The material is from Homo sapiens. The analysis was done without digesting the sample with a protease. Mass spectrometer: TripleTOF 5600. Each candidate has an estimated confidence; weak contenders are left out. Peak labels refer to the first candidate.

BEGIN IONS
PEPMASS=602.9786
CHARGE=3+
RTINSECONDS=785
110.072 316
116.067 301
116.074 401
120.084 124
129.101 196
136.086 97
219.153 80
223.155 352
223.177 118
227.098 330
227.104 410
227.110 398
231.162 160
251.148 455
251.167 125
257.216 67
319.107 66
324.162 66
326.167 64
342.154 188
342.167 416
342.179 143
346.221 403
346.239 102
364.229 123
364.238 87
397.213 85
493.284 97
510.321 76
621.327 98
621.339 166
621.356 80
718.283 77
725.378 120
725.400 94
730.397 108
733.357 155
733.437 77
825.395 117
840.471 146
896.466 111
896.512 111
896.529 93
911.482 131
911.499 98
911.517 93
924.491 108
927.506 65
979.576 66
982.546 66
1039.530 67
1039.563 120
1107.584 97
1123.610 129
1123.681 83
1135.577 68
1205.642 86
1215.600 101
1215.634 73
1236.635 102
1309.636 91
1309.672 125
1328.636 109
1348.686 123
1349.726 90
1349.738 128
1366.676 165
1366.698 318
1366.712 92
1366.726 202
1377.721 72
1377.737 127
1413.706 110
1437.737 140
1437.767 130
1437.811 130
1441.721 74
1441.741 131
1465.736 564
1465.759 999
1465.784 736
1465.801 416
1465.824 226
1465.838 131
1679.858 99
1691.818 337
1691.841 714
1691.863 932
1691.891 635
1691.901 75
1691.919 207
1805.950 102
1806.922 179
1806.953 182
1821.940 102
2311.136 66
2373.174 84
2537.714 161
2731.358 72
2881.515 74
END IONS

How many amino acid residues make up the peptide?
Peptide length = 17 residues.

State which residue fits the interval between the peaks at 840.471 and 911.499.
The distance between the peaks is 71.028, which fits the residue mass of alanine (A), 71.037.

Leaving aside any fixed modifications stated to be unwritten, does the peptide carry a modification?
Yes. To report: oxidation on M6.

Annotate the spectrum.
y3+ at 342.167, y8+ at 840.471, y9+ at 911.499, y10+ at 982.546, y11+ at 1039.563, b2+ at 251.148, b3+ at 364.238, b4+ at 493.284, b5+ at 621.339, b7+ at 825.395, b12+ at 1309.672, b13+ at 1366.698, b14+ at 1465.759, b16+ at 1691.863, y2-H2O+ at 227.104, y3-H2O+ at 324.162, b3-H2O+ at 346.221, b13-H2O+ at 1348.686, a2+ at 223.155, a14+ at 1437.767, precursor+ at 1806.922, imm(H) at 110.072

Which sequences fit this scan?
HLLEQM[Oxidation]GAASRVGVPEP (secure)

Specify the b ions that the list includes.
b2, b3, b4, b5, b7, b12, b13, b14 and b16.

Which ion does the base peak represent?
The peak at m/z 1465.759 is assigned to b14+, which represents the first 14 residues (HLLEQMGAASRVGV), charge 1+.

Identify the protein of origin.
Metal cation symporter ZIP8 (SLC39A8, Q9C0K1), residues 50 to 66.